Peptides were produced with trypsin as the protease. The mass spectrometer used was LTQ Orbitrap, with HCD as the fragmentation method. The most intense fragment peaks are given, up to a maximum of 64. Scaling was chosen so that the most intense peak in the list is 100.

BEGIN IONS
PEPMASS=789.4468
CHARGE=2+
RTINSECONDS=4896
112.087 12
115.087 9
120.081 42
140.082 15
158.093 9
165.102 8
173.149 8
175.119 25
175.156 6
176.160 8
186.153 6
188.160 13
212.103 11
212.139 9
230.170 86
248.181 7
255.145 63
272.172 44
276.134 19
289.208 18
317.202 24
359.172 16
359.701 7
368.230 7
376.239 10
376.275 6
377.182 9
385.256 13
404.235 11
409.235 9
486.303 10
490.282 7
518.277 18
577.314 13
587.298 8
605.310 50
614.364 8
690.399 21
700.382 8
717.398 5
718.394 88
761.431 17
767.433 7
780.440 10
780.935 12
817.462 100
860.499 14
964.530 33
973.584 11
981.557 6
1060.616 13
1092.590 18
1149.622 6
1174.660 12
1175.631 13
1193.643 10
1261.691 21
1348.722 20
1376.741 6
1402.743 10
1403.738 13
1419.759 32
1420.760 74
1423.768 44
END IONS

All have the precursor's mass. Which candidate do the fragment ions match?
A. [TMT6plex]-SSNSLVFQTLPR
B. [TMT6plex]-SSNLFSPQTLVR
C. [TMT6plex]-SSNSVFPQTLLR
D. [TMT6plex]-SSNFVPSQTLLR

Candidate A: [TMT6plex]-SSNSLVFQTLPR. The number of matched b and y ions is 20 for A, 7 for B, 9 for C and 7 for D.

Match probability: 99%
Labelled peaks:
112.087  immonium R-17
120.081  immonium F
158.093  y1-17
175.119  y1
230.170  intact tag
255.145  y2-17
272.172  y2
276.134  internal-FQ
289.208  a1
317.202  b1
359.172  internal-FQT-18
368.230  y3-17
376.239  a2
377.182  internal-FQT
385.256  y3
404.235  b2
486.303  y4
490.282  a3
518.277  b3
577.314  a4
587.298  b4-18
605.310  b4
614.364  y5
690.399  a5
700.382  b5-18
718.394  b5
761.431  y6
780.440  precursor-18^2
780.935  precursor-17^2
817.462  b6
860.499  y7
964.530  b7
973.584  y8
1060.616  y9
1092.590  b8
1174.660  y10
1175.631  b9-18
1193.643  b9
1261.691  y11